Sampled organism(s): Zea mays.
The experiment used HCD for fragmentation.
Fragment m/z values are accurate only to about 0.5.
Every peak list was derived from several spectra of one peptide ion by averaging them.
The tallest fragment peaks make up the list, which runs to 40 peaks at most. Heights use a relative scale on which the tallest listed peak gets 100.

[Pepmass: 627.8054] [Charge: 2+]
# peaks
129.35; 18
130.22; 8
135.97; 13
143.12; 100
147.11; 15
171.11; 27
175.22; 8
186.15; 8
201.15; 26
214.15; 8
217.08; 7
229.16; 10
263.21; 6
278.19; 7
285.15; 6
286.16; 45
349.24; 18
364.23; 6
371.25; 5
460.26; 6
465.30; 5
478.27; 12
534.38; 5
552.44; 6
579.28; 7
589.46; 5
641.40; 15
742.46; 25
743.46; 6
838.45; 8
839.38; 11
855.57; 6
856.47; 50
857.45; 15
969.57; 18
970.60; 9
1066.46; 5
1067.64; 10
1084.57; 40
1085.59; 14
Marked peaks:
- 147.11: y1
- 278.19: y2
- 349.24: y3
- 478.27: y4
- 641.40: y5
- 742.46: y6
- 856.47: y7
- 969.57: y8
- 1084.57: y9
- 171.11: b2
- 286.16: b3
- 460.26: y4-H2O
- 838.45: y7-H2O
- 839.38: y7-NH3
- 1066.46: y9-H2O
- 143.12: a2
- 371.25: a4
- 743.46: y6 13C
- 857.45: y7 13C
- 970.60: y8 13C
- 1085.59: y9 13C
First choice: GIDLNTYEAMK 99%
PTMs: none | Calculated monoisotopic mass: 1253.5962 Da | Intensity explained: 73% | Cleavages seen: 9 of 10